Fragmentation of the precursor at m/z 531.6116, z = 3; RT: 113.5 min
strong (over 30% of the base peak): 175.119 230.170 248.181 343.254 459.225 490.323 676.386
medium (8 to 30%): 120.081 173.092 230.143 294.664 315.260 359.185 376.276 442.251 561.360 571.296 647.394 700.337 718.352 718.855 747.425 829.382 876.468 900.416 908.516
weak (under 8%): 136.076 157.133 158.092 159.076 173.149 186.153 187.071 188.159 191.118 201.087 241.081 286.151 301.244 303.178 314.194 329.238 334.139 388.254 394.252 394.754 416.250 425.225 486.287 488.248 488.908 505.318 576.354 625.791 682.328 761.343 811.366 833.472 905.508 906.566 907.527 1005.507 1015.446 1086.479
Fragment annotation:
175.119 y1
230.143 y3 2+
294.664 y4 2+
359.185 y5 2+
459.225 y7 2+
625.791 y10 2+
343.254 b1
490.323 b2
561.360 b3
676.386 b4
747.425 b5
876.468 b6
1005.507 b7
158.092 y1-NH3
314.194 y2-NH3
442.251 y3-NH3
571.296 y4-NH3
286.151 y4-NH3 2+
700.337 y5-NH3
829.382 y6-NH3
900.416 y7-NH3
1015.446 y8-NH3
1086.479 y9-NH3
315.260 a1
159.076 AD-CO internal
173.092 AE-CO internal
187.071 AD internal
201.087 AE internal
334.139 FAD internal
120.081 immonium F
230.170 intact tag
Possible peptides:
- (tmt)-LFADAEEEQRR (almost certain, 99%)
Theoretical neutral mass: 1591.8157 Da | Protein: Vesicle-fusing ATPase (NSF, P46459) | Protein's organism: Homo sapiens | Precursor neutral mass: 1591.813 Da | Order taken from the database: Q9-R10

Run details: The sample derives from Homo sapiens. Conditions of this sample: material: lung tissue; clinical group: never-smoker lung adenocarcinoma without EGFR or ALK alteration; extract: tryptic peptides, high-pH reversed-phase fraction, global proteome; fraction: 9. Protein cleavage by trypsin. Fragmentation: HCD; instrument: Q Exactive.